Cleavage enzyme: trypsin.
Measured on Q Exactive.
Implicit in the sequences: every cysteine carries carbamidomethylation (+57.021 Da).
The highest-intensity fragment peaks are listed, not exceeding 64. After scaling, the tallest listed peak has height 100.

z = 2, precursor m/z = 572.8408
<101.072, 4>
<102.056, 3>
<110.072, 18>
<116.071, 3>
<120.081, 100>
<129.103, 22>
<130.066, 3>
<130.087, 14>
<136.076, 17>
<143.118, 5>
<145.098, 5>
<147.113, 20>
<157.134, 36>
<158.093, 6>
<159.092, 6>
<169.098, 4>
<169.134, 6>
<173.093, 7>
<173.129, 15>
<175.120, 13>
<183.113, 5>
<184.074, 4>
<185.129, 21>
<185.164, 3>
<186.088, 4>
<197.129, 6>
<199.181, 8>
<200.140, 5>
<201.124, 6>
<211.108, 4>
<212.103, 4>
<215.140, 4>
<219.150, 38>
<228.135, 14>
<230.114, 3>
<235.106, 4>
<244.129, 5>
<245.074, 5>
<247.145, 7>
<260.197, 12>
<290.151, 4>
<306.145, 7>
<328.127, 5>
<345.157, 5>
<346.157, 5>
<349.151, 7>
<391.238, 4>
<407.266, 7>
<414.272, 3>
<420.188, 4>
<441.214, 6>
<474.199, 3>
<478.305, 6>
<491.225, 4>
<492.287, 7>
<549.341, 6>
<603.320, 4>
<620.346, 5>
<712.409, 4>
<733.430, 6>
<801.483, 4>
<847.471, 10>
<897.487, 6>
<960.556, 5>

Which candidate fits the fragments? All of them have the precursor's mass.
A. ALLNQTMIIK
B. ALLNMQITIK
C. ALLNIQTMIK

ALLNIQTMIK, option C. b and y ions with a match: 6 for A, 6 for B and 9 for C.

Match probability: 0.99
Ions assigned: 101.07 imm Q, 129.10 y1-H2O, 130.09 y1-NH3, 147.11 y1, 157.13 a2, 185.13 b2, 260.20 y2, 391.24 y3, 492.29 y4, 603.32 y5-NH3, 620.35 y5, 733.43 y6, 847.47 y7, 960.56 y8